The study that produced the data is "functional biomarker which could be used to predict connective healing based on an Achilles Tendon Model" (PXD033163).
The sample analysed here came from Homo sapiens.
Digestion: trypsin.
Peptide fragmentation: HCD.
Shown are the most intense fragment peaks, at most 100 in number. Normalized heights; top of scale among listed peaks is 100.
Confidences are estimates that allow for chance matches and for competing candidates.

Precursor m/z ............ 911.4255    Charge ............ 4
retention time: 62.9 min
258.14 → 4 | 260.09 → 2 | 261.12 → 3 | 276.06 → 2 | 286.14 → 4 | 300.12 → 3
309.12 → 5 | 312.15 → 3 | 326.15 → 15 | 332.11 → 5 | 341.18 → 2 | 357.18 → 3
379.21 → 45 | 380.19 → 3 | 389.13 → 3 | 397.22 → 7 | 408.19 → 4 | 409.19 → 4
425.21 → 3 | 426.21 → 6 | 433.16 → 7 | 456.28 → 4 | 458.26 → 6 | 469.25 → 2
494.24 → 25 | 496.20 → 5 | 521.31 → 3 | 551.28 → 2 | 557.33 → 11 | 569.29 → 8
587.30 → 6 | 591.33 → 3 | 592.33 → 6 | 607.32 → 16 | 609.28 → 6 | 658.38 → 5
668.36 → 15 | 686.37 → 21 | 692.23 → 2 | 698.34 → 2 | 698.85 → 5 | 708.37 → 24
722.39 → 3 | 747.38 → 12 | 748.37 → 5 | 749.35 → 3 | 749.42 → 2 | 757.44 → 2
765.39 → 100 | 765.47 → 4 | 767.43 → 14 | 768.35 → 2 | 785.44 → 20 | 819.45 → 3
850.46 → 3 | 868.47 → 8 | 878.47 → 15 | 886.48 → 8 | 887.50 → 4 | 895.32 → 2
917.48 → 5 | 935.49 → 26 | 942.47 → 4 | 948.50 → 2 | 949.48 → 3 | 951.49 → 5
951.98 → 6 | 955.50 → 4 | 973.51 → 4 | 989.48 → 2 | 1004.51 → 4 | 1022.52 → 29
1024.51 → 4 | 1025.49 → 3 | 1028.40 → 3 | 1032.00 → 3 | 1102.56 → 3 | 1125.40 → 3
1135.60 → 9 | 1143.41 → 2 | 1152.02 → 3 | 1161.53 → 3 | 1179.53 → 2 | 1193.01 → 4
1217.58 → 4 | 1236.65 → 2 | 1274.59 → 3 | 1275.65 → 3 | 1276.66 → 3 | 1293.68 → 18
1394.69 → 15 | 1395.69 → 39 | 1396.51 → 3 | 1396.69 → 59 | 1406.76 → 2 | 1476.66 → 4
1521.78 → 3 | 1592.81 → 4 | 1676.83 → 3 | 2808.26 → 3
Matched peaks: none
Peptide call: not identified